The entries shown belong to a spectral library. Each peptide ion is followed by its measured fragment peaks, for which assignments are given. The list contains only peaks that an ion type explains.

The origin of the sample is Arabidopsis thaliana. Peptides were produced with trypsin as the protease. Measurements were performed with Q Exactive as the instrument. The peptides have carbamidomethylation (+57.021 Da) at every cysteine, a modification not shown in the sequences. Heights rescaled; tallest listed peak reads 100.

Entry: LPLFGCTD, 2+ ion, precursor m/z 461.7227
    120.082, 36 <imm. F>
    133.044, 22 <imm. C(cam)>
    134.046, 100 <y(1)>
    183.150, 77 <a(2)>
    211.145, 94 <b(2)>
    217.084, 35 <y(2)-H2O>
    235.093, 49 <y(2)>
    306.218, 13 <b(3)-H2O>
    318.181, 9 <internal LFG>
    324.229, 24 <b(3)>
    358.212, 34 <internal PLF>
    365.129, 12 <internal FGC>
    415.236, 44 <internal PLFG>
    443.304, 16 <a(4)>
    471.298, 19 <b(4)>
    500.327, 16 <a(5)>
    528.318, 17 <b(5)>
    575.270, 11 <internal PLFGC>
    660.357, 7 <a(6)>
    688.347, 5 <b(6)>
Chance of being right: 98%

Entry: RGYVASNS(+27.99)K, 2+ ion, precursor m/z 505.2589
    129.103, 100 <y(1)-H2O>
    130.087, 33 <y(1)-NH3>
    147.113, 66 <y(1)>
    244.128, 43 <y(2)-H2O>
    258.143, 11 <internal VAS>
    262.139, 57 <y(2)>
    372.189, 16 <internal VASN>
    448.270, 13 <a(4)>
    476.264, 15 <b(4)>
    496.740, 8 <prec-NH3 2+>
    519.308, 14 <a(5)>
    547.302, 24 <b(5)>
    634.332, 22 <b(6)>
    748.376, 30 <b(7)>
    835.390, 10 <y(8)-H2O>
Chance of being right: 90%